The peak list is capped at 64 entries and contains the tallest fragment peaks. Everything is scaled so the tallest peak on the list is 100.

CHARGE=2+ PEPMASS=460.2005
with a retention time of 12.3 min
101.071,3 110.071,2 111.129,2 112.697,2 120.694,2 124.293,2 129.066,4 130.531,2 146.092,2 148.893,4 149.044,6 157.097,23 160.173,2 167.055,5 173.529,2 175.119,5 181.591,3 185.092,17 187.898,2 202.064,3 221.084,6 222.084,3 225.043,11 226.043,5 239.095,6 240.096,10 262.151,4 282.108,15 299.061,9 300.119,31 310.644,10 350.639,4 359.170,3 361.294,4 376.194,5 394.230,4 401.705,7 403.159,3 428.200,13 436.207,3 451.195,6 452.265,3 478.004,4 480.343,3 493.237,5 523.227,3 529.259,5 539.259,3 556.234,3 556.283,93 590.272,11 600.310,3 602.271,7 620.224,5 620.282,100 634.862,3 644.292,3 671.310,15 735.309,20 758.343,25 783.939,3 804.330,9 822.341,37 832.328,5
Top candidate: PSDPM[Oxidation]NSR (confident)
Formula: C35H58N12O15S
Precursor mass error: -0.1 ppm
Share of listed intensity explained: 71%
Protein: Uncharacterized protein (NVIE_1457, A0A060HQ44)
Residues: 67-74
Observed mass: 918.386 Da
Order not fixed by the main ion series: none
Peak labels: 157.097 [a2]; 175.119 [y1]; 185.092 [b2]; 262.151 [y2]; 282.108 [b3-H2O]; 300.119 [b3]; 310.644 [y5^2+]; 359.170 [y3-NH3]; 376.194 [y3]; 403.159 [y7-NH3^2+]; 428.200 [precursor-CH4SO^2+]; 451.195 [precursor-H2O^2+]; 523.227 [y4]; 556.283 [y5-CH4SO]; 602.271 [y5-H2O]; 620.282 [y5]; 671.310 [y6-CH4SO]; 735.309 [y6]; 758.343 [y7-CH4SO]; 804.330 [y7-H2O]; 822.341 [y7]

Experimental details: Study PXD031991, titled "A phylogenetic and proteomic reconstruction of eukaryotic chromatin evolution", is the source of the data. Sample details: organism: Acanthamoeba castellanii; extract: acid-extracted histones. Protease used: trypsin. Precursors were fragmented using HCD; instrument: Orbitrap Fusion Lumos.